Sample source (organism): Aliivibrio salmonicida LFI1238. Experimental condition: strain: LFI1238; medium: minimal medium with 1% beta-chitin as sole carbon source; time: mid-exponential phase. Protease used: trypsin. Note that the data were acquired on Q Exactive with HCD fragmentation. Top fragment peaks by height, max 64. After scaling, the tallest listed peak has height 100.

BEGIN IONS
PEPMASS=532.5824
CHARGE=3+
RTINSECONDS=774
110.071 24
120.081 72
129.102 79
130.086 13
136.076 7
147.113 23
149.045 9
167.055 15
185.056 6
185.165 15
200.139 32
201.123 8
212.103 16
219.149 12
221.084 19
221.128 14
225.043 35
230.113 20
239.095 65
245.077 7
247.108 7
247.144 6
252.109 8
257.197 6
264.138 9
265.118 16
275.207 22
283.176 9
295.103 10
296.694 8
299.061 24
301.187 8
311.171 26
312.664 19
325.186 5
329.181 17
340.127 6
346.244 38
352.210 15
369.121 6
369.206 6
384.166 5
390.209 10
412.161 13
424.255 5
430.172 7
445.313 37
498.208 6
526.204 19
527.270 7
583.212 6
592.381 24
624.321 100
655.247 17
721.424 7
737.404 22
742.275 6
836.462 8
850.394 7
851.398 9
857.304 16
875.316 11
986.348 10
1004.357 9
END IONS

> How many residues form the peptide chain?
A total of 13 residues.

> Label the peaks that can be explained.
147.113,y1+
275.207,y2+
346.244,y3+
445.313,y4+
592.381,y5+
296.694,y5++
721.424,y6+
430.172,b3+
875.316,b7+
1004.357,b8+
129.102,y1-H2O+
130.086,y1-NH3+
257.197,y2-H2O+
352.210,y6-H2O++
412.161,b3-H2O+
526.204,b4-H2O+
655.247,b5-H2O+
742.275,b6-H2O+
857.304,b7-H2O+
986.348,b8-H2O+
265.118,a2+
110.071,immonium H
120.081,immonium F
136.076,immonium Y

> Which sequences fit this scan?
#1 EYHNESDEFVAKK, high
Probably co-isolated: GATVLPHGTGR (2+), giving b3+ 230.113, b4+ 329.181, y4+ 390.209, y5+ 527.270, y6+ 624.321, y7+ 737.404